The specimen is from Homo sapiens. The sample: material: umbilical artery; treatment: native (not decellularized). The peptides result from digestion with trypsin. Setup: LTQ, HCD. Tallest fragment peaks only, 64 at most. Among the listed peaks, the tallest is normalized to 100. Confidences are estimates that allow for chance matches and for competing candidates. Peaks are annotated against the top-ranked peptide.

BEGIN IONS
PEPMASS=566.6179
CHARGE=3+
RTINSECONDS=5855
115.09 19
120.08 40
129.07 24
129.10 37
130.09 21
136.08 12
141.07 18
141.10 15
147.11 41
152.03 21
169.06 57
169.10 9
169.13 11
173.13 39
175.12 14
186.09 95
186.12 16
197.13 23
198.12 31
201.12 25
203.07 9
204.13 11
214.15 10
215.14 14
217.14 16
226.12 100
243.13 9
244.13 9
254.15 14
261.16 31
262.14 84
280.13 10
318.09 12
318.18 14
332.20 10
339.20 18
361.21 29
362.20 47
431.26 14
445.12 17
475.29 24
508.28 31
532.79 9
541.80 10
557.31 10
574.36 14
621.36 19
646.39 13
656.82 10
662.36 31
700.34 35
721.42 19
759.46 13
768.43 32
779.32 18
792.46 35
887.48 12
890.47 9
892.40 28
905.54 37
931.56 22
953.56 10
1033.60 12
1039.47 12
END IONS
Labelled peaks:
120.08 → Imm-F
129.10 → y1-H2O
130.09 → y1-NH3
147.11 → y1
169.06 → b2-NH3
186.09 → b2
244.13 → y2-H2O
262.14 → y2
318.09 → int SDD
361.21 → y3
508.28 → y4
532.79 → y8-H2O++
541.80 → y8++
621.36 → y5
656.82 → y10++
700.34 → y11++
768.43 → y6
First choice: GQLSDDEK[Carbamidomethyl]FLFVDK
Chance of being right: 75%
Precursor neutral mass: 1696.832 Da